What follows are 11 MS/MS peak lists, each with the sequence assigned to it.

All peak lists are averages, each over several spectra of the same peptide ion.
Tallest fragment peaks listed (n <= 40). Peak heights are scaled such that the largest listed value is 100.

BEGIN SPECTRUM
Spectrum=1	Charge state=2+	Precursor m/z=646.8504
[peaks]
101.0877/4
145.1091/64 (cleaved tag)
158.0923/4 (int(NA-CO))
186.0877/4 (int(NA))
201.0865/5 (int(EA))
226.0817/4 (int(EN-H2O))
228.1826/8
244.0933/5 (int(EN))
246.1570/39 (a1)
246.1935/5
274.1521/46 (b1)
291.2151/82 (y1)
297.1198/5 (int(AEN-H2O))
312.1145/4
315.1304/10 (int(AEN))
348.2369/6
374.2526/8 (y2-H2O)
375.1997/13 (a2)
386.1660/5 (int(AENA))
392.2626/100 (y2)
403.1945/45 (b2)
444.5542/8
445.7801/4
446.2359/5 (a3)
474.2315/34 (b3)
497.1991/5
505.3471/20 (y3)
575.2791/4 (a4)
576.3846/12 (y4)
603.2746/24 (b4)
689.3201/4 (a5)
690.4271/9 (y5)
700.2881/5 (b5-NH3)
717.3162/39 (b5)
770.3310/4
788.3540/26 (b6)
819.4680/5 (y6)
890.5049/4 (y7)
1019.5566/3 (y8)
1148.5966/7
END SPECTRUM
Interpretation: (itraq4)-EEAENAITK(itraq4)
How sure: 0.99
Modified residues: an iTRAQ 4-plex tag on the N-terminus and an iTRAQ 4-plex tag on K9
Theoretical neutral mass: 1291.6863 Da
Explained intensity: 92%

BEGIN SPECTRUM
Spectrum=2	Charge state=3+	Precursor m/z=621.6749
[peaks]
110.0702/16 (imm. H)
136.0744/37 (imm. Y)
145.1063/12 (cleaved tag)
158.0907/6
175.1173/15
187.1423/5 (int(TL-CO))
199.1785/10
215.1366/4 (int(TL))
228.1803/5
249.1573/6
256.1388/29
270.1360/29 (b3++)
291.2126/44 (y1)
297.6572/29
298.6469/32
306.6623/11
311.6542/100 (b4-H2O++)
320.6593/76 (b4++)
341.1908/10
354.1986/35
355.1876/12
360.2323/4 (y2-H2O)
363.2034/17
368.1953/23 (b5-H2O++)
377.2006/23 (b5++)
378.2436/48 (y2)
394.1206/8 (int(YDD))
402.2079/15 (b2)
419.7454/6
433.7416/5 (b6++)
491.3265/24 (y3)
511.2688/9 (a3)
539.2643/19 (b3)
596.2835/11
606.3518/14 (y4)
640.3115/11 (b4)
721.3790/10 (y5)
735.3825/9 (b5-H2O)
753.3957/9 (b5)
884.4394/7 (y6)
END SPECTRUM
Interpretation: (itraq4)-EQHTLIIYDDLSK(itraq4)
How sure: 0.99
Modified residues: an iTRAQ 4-plex tag on the N-terminus and an iTRAQ 4-plex tag on K13
Theoretical neutral mass: 1862.0029 Da
Explained intensity: 71%

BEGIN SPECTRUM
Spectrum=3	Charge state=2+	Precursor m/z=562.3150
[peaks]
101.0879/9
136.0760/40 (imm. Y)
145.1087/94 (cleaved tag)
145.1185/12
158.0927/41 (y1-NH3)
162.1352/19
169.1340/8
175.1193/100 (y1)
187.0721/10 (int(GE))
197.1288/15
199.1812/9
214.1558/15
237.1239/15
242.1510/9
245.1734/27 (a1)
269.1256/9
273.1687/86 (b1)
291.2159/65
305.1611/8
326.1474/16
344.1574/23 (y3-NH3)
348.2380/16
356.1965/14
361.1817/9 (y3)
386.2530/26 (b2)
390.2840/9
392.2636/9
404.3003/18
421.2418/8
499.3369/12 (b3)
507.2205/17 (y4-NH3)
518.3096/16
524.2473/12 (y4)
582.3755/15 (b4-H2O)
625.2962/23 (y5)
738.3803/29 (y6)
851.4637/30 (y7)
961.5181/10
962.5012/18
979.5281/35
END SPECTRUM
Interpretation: (itraq4)-QILTYGER
How sure: 0.99
Modified residues: an iTRAQ 4-plex tag on the N-terminus
Theoretical neutral mass: 1122.6155 Da
Explained intensity: 62%

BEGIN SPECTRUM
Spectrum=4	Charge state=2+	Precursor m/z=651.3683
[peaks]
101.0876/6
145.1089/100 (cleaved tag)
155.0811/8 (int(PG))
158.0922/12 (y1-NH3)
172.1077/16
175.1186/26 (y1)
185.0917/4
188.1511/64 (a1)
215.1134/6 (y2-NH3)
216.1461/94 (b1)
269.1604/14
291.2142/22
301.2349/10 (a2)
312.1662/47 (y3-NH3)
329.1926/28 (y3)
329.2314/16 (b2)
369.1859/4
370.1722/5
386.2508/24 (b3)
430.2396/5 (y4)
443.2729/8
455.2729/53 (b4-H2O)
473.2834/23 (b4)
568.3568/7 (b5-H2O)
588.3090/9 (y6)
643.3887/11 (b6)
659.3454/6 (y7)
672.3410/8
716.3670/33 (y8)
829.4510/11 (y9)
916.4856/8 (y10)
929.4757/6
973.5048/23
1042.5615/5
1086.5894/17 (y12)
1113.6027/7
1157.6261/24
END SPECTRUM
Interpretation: (itraq4)-ALGSIGAGTTPGR
How sure: 0.99
Modified residues: an iTRAQ 4-plex tag on the N-terminus
Theoretical neutral mass: 1300.7221 Da
Explained intensity: 81%

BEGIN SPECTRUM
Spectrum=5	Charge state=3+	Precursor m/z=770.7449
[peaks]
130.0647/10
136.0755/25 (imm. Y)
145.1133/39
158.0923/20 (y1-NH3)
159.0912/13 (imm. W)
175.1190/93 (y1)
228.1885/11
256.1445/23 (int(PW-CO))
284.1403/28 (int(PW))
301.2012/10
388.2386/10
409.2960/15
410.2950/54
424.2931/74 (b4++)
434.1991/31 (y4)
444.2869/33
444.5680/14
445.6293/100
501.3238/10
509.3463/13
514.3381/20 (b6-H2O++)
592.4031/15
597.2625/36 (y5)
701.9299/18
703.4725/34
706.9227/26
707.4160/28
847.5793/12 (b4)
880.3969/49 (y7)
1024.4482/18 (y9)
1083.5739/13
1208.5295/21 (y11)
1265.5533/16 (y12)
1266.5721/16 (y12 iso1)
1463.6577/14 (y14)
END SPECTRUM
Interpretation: (itraq4)-K(itraq4)ASK(itraq4)PTGPSGSPWYGSDR
How sure: 0.90
Modified residues: an iTRAQ 4-plex tag on the N-terminus, an iTRAQ 4-plex tag on K1 and an iTRAQ 4-plex tag on K4
Theoretical neutral mass: 2309.2130 Da
Explained intensity: 53%

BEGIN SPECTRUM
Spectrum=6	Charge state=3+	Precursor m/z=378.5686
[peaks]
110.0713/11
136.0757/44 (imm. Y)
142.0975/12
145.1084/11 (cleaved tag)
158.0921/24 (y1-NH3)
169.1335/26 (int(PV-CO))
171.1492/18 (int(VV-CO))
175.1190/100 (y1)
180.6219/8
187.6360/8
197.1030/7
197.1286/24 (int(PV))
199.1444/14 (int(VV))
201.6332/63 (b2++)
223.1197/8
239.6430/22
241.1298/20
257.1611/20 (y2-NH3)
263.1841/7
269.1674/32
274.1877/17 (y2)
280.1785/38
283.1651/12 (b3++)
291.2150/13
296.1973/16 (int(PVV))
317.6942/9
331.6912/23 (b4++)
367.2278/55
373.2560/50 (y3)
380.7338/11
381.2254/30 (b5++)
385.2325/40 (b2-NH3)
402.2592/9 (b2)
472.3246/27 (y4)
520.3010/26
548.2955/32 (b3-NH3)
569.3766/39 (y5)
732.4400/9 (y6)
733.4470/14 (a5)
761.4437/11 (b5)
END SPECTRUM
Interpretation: (itraq4)-TRYPVVVR
How sure: 0.99
Modified residues: an iTRAQ 4-plex tag on the N-terminus
Theoretical neutral mass: 1132.6839 Da
Explained intensity: 70%

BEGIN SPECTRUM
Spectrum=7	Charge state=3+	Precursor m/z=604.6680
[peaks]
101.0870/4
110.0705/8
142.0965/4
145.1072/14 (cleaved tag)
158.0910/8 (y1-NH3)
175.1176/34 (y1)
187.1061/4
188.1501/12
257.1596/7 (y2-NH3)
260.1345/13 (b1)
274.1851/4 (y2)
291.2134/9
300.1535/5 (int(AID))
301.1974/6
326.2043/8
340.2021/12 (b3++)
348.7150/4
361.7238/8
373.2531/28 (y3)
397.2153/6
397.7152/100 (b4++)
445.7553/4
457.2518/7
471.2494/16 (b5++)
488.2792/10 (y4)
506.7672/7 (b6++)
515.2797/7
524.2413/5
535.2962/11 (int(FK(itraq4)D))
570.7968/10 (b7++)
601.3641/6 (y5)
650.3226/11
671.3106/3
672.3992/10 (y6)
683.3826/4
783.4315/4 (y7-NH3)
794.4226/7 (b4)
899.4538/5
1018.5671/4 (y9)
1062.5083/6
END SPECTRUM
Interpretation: (itraq4)-DFK(itraq4)DFAQAIDVVR
How sure: 0.99
Modified residues: an iTRAQ 4-plex tag on the N-terminus and an iTRAQ 4-plex tag on K3
Theoretical neutral mass: 1810.9821 Da
Explained intensity: 71%

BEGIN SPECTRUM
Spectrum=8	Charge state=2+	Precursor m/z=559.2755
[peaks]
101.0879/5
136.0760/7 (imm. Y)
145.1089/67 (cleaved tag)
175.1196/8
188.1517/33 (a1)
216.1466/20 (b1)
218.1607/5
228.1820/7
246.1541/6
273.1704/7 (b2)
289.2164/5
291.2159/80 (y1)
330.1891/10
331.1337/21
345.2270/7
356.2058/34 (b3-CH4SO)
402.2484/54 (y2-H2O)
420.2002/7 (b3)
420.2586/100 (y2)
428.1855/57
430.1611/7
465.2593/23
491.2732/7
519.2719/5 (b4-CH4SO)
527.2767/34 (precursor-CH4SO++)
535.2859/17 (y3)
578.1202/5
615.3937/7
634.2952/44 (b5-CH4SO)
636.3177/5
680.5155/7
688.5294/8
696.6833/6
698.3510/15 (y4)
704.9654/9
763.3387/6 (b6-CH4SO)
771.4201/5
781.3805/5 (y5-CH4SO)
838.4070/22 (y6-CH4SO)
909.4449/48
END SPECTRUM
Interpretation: (itraq4)-AGM(ox)YDEK(itraq4)
How sure: 0.99
Modified residues: an iTRAQ 4-plex tag on the N-terminus, oxidation on M3 and an iTRAQ 4-plex tag on K7
Theoretical neutral mass: 1116.5365 Da
Explained intensity: 67%

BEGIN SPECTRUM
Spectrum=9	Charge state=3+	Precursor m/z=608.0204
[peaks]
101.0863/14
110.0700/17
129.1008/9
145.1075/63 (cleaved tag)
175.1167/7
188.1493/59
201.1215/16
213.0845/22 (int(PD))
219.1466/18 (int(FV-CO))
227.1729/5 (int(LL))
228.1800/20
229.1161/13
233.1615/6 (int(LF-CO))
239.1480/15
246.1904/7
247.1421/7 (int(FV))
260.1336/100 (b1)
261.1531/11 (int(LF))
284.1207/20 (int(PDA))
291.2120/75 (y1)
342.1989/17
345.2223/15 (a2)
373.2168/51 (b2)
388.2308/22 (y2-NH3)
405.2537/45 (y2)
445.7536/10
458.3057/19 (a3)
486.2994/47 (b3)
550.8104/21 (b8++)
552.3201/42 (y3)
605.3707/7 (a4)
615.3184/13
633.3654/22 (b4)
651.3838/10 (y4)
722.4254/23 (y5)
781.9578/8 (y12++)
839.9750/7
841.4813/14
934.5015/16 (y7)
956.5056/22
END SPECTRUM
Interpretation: (itraq4)-DLLFVRPDAVFNK(itraq4)
How sure: 0.99
Modified residues: an iTRAQ 4-plex tag on the N-terminus and an iTRAQ 4-plex tag on K13
Theoretical neutral mass: 1821.0392 Da
Explained intensity: 72%

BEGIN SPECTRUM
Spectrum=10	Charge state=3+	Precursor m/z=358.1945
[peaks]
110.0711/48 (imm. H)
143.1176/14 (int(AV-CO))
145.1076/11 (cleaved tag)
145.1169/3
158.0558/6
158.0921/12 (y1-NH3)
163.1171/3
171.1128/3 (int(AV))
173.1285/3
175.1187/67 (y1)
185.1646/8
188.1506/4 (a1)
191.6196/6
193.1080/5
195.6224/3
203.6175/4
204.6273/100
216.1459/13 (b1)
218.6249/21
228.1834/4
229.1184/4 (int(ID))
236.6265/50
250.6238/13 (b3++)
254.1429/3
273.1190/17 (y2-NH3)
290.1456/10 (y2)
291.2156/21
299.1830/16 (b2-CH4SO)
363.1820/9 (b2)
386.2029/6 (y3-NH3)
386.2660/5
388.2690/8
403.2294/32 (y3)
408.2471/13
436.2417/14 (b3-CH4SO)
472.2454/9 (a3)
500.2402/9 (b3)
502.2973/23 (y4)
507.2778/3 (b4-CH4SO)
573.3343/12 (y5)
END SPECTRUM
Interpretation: (itraq4)-AM(ox)HAVIDR
How sure: 0.99
Modified residues: an iTRAQ 4-plex tag on the N-terminus and oxidation on M2
Theoretical neutral mass: 1071.5617 Da
Explained intensity: 57%

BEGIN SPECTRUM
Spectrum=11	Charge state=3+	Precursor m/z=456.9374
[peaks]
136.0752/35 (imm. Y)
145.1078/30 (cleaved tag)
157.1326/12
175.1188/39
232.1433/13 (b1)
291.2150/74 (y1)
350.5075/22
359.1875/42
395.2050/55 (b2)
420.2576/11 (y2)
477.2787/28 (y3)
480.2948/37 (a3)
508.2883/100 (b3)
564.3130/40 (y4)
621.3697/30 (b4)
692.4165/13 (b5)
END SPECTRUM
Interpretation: (itraq4)-SYLIAISGEK(itraq4)
How sure: 0.99
Modified residues: an iTRAQ 4-plex tag on the N-terminus and an iTRAQ 4-plex tag on K10
Theoretical neutral mass: 1367.7904 Da
Explained intensity: 80%

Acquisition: The biological material was derived from Arabidopsis thaliana. Tandem mass spectra were obtained by HCD.